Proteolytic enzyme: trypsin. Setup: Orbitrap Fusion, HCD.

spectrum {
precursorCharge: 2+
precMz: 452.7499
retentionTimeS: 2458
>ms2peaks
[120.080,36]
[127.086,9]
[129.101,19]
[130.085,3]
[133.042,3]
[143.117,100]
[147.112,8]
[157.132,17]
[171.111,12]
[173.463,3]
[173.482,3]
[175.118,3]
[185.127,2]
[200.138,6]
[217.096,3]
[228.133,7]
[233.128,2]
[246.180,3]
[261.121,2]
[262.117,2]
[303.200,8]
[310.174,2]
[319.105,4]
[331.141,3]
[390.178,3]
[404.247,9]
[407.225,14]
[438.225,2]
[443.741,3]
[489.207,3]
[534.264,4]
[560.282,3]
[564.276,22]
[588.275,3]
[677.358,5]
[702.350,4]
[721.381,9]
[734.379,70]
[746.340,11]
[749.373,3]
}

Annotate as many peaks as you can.
147.11 = y1 +K, 246.18 = y2 +V, 303.20 = y3 +G, 404.25 = y4 +T, 564.28 = y5 +C(+57.02), 677.36 = y6 +L, 734.38 = y7 +G, 171.11 = b2 +GI, 228.13 = b3 +G, 129.10 = y1-H2O, 130.09 = y1-NH3, 143.12 = a2, 200.14 = a3, 443.74 = parent-H2O 2+, 319.11 = internal C(+57.02)TG, 331.14 = internal GLC(+57.02), 133.04 = Imm-C(cam)

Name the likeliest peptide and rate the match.
GIGLC(+57.02)TGVK
Conf.: 99%
Could also be: none found

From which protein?
Collagen alpha-3(VI) chain-like protein (ROHU_018803, A0A498NB91), residues 3635 to 3643; it is shared, with other genes numbering 1.